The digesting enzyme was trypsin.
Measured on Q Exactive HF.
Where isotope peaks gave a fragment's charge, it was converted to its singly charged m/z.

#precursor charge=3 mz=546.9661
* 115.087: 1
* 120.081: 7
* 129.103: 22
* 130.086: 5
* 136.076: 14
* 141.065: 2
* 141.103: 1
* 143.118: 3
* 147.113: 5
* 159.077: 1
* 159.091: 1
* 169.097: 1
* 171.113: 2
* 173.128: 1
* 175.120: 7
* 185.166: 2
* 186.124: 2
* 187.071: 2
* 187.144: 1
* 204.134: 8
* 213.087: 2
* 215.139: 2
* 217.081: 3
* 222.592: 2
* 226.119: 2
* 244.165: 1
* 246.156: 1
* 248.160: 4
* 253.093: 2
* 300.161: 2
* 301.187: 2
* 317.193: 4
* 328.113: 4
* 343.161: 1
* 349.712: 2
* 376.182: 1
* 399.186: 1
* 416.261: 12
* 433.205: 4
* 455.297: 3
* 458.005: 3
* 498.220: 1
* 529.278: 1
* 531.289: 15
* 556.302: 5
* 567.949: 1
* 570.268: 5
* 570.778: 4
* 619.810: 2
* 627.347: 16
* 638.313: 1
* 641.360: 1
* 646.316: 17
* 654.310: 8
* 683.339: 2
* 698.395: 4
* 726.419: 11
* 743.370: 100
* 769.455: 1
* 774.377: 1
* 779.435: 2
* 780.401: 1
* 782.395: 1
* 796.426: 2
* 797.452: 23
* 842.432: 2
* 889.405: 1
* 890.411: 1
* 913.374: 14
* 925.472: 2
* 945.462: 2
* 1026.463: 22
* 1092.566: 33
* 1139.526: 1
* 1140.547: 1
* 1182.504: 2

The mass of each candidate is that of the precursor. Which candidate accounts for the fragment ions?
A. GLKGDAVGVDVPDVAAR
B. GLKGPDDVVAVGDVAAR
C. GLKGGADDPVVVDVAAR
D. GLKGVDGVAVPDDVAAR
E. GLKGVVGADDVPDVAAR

GLKGVDGVAVPDDVAAR, choice D.

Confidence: firm
Marked peaks:
m/z 141.103: b3-H2O++
m/z 143.118: a2
m/z 171.113: b2
m/z 175.120: y1
m/z 186.124: internal-KG
m/z 213.087: internal-PD
m/z 246.156: y2
m/z 317.193: y3
m/z 328.113: internal-PDD
m/z 343.161: internal-DGVA
m/z 416.261: y4
m/z 455.297: b5
m/z 498.220: internal-PDDVA
m/z 531.289: y5
m/z 627.347: b7
m/z 646.316: y6
m/z 726.419: b8
m/z 743.370: y7
m/z 769.455: a9
m/z 779.435: b9-H2O
m/z 797.452: b9
m/z 842.432: y8